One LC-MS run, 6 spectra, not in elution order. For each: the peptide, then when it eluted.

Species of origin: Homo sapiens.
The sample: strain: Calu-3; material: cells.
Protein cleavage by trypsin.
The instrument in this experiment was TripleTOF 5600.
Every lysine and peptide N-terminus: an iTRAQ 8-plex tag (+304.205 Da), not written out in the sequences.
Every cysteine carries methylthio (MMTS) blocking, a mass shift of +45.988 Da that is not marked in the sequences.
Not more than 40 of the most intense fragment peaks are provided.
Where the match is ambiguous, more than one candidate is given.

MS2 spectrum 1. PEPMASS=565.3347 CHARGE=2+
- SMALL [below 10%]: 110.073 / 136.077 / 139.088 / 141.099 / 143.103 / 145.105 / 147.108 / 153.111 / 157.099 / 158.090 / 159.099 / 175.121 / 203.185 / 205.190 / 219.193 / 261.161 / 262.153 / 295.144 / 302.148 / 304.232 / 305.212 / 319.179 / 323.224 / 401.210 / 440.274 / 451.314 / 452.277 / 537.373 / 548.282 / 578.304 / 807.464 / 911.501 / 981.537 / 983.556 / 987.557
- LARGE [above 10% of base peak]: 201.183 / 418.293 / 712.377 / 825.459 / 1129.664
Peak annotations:
* 158.090 = y1-NH3
* 175.121 = y1
* 262.153 = y2
* 302.148 = y3-NH3
* 319.179 = y3
* 401.210 = y4-NH3
* 418.293 = b1
* 537.373 = a2
* 548.282 = y5-NH3
* 712.377 = y6
Match: LFFVGSR
Probability correct: 0.95
RT (min): 47.0

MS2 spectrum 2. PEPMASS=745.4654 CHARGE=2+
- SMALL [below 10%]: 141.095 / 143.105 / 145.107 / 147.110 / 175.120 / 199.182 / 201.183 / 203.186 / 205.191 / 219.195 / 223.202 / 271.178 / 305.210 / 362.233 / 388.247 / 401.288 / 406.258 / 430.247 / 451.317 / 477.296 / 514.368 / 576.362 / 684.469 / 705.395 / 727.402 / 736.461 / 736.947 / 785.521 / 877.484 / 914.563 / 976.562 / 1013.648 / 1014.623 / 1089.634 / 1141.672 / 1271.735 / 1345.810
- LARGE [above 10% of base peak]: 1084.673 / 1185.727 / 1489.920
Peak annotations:
* 175.120 = y1
* 271.178 = y2-NH3
* 305.210 = tag ion
* 401.288 = y3
* 406.258 = b1
* 477.296 = b2
* 514.368 = y4
* 576.362 = b3
* 684.469 = y6
* 705.395 = b4
* 736.461 = parent-H2O^2
* 736.947 = parent-NH3^2
* 785.521 = y7
* 877.484 = b6
* 914.563 = y8
* 976.562 = b7
* 1013.648 = y9
* 1084.673 = y10
* 1089.634 = b8
* 1489.920 = parent
Match: TAVETAVLLLR
Probability correct: 0.99
RT (min): 56.0

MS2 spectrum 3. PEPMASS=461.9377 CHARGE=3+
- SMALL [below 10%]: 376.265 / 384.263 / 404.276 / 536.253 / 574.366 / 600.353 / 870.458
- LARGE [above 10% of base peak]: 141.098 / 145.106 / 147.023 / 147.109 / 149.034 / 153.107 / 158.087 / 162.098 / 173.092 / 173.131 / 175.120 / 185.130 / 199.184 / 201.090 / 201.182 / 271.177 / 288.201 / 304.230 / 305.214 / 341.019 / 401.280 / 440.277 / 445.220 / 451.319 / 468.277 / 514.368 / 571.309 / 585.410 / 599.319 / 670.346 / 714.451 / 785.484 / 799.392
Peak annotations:
* 175.120 = y1
* 271.177 = y2-NH3
* 288.201 = y2
* 305.214 = tag ion
* 384.263 = y3-NH3
* 401.280 = y3
* 440.277 = a1
* 468.277 = b1
* 514.368 = y4
* 585.410 = y5
* 599.319 = b2
* 670.346 = b3
* 714.451 = y6
* 785.484 = y7
* 799.392 = b4
Match: YMAEALLLR
Probability correct: 0.99
RT (min): 53.0

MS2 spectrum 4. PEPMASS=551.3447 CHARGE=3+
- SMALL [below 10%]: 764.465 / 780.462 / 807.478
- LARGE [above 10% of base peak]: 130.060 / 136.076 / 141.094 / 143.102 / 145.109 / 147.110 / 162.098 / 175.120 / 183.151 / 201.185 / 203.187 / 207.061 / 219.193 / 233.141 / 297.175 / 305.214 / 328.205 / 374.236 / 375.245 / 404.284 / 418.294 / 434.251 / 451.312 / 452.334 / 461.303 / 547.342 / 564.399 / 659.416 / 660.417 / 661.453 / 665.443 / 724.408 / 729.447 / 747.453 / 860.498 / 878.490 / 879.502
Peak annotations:
* 418.294 = b1
* 451.312 = y1
* 564.399 = y2
* 660.417 = b3
* 661.453 = y3
* 729.447 = b4-H2O
* 747.453 = b4
* 878.490 = b5
Match: LLESMIPIK
Probability correct: 0.99
RT (min): 56.0

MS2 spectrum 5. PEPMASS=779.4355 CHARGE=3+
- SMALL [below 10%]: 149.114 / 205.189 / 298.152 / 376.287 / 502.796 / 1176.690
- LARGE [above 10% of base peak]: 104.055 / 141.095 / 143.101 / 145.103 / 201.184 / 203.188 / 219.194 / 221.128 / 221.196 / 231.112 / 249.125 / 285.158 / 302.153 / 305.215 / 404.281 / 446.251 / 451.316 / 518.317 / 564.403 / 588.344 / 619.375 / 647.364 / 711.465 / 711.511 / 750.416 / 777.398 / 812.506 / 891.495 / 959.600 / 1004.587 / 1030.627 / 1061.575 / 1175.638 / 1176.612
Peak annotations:
* 104.055 = imm(M)
* 221.128 = FT-CO internal
* 231.112 = FT-H2O internal
* 249.125 = FT internal
* 285.158 = IGGG internal
* 305.215 = tag ion
* 376.287 = a1
* 404.281 = b1
* 451.316 = y1
* 518.317 = b2
* 564.403 = y2
* 619.375 = a3
* 647.364 = b3
* 711.465 = y3
* 812.506 = y4
* 891.495 = b5
* 959.600 = y5
* 1004.587 = b6
* 1030.627 = y6
* 1175.638 = b9
Match: VNEMIIGGGMAFTFLK
Probability correct: 0.99
RT (min): 63.9

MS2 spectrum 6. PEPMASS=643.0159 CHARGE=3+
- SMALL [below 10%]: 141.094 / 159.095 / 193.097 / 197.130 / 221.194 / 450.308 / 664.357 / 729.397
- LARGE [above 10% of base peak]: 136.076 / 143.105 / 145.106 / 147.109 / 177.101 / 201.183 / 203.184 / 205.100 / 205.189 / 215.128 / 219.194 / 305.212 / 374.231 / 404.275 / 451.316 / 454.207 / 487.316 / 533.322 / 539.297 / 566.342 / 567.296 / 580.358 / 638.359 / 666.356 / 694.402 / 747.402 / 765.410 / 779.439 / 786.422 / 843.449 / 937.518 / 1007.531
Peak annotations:
* 136.076 = imm(Y)
* 305.212 = tag ion
* 451.316 = y1
* 454.207 = b1
* 539.297 = a2
* 566.342 = y2
* 567.296 = b2
* 638.359 = a3
* 666.356 = b3
* 729.397 = y3
* 779.439 = b4
* 786.422 = y4
* 843.449 = y5
* 937.518 = b6
Match: CLVLTGFGGYDK
Probability correct: 0.99
RT (min): 57.0